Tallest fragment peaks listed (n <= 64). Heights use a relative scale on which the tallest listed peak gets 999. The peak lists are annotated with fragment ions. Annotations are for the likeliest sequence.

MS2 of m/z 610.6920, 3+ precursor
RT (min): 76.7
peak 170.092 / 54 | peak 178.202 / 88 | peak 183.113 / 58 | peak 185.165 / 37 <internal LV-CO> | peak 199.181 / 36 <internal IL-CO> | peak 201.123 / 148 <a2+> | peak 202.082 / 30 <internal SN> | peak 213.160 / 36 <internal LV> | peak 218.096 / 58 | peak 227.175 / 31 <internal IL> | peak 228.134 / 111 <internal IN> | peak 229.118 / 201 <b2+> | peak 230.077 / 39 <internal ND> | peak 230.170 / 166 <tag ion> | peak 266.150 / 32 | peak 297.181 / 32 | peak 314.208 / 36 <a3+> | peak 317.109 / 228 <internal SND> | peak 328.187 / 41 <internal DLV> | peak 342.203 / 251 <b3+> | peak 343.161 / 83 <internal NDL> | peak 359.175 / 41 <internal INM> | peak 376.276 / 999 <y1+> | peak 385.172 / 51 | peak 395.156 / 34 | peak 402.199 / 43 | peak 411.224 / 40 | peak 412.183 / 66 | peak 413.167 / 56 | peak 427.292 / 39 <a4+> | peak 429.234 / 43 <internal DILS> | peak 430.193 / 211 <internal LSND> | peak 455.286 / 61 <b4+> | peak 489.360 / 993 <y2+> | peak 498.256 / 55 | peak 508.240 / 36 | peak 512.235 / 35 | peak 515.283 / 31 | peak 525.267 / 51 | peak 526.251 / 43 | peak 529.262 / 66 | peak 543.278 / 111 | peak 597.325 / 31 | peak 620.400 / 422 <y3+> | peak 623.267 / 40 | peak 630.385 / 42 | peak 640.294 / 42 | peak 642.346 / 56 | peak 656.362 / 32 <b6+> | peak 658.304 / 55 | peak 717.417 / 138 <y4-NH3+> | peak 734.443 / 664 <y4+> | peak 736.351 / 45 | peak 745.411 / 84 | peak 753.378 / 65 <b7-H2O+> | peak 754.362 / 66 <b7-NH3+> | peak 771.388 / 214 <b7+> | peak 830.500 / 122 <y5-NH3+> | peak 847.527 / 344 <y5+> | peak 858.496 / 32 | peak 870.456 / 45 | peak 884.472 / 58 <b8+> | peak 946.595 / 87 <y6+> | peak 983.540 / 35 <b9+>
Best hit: LDILSNDLVINMLK[TMT6plex]
Estimated confidence: near certain, 99%
Alternative assignments: none found
Modified residues: a TMT 6/10/11-plex tag on K14 | Elemental formula: C79[13C]4H145N18[15N]O24S | Calculated mass: 1829.0535 Da

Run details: Organism of origin: Mus musculus. The sample: run type: fraction series; material: liver; genotype: Hlcs floxed; time: 24 h fasted; tmt mix: eGFP-injected control and iCre-injected Hlcs liver knockout; fraction: 9. Digestion of the proteins employed trypsin. Note that the data were acquired on Orbitrap Fusion Lumos with HCD fragmentation.